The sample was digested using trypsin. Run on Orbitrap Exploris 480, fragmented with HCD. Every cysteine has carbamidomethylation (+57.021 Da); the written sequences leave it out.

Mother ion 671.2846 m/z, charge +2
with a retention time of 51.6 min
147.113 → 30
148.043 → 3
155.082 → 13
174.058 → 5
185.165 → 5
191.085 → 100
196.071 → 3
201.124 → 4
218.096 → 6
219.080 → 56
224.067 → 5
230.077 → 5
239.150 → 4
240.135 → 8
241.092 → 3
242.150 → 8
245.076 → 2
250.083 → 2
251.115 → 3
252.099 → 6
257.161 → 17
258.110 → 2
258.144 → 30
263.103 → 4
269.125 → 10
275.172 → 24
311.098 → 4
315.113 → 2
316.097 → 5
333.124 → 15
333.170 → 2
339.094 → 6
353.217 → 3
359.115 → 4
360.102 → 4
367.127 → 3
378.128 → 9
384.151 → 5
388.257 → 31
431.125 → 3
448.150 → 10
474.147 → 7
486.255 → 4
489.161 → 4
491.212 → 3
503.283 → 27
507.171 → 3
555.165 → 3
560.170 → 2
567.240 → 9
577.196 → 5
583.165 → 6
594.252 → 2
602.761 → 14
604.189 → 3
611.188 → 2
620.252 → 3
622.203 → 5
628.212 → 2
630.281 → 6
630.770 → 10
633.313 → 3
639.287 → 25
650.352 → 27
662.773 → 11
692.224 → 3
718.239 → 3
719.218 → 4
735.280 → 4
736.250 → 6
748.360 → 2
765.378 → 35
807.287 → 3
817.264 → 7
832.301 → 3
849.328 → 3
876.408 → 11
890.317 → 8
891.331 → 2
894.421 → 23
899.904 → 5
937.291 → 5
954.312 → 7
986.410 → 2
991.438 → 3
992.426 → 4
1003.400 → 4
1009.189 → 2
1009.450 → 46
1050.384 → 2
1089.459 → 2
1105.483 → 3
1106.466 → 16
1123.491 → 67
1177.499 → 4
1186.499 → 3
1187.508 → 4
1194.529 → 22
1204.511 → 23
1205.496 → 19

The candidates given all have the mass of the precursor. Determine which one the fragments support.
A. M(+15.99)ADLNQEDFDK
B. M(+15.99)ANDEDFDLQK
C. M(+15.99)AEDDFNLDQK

Answer: B (M(+15.99)ANDEDFDLQK).

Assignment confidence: 99%
Assignments: y1 = 147.113, b2-64 = 155.082, a2 = 191.085, b2 = 219.080, int(ND) = 230.077, int(LQ) = 242.150, int(DE) = 245.076, y2-18 = 257.161, y2-17 = 258.144, int(DF) = 263.103, b3-64 = 269.125, y2 = 275.172, b3-18 = 315.113, b3-17 = 316.097, b3 = 333.124, int(DED) = 360.102, int(DFD) = 378.128, b4-64 = 384.151, y3 = 388.257, b4-17 = 431.125, b4 = 448.150, int(NDED) = 474.147, y4-17 = 486.255, int(DFDL) = 491.212, y4 = 503.283, int(DEDF) = 507.171, b5-17 = 560.170, b5 = 577.196, precursor-64(2+) = 639.287, y5 = 650.352, precursor-17(2+) = 662.773, b6 = 692.224, y6 = 765.378, y7-18 = 876.408, b8-64 = 890.317, y7 = 894.421, b8-17 = 937.291, b8 = 954.312, y8-18 = 991.438, y8-17 = 992.426, b9-64 = 1003.400, y8 = 1009.450, y9-18 = 1105.483, y9-17 = 1106.466, y9 = 1123.491, y10-17 = 1177.499, y10 = 1194.529